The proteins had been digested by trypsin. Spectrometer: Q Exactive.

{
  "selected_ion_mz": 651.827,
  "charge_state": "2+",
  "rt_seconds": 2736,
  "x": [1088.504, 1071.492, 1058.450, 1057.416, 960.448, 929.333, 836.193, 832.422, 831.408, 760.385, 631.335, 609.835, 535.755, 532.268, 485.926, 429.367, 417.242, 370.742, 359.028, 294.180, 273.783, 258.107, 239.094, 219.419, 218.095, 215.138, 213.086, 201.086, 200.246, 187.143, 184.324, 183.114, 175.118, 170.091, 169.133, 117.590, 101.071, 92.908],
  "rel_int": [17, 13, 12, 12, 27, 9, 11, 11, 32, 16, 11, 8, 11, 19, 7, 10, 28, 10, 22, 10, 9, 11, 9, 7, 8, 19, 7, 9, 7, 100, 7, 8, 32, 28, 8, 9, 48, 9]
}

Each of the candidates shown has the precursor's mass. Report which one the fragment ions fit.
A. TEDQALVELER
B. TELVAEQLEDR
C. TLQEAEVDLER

TLQEAEVDLER, candidate C.

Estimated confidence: 99%
Annotation:
a2	187.143
immonium Q	101.071
y7	831.408
y1	175.118
y3	417.242
y8	960.448
y4	532.268
b2	215.138
y9	1088.504
y6	760.385
y9-NH3	1071.492
y5	631.335
int(QE)	258.107
y9-H2O²⁺	535.755
int(EA)	201.086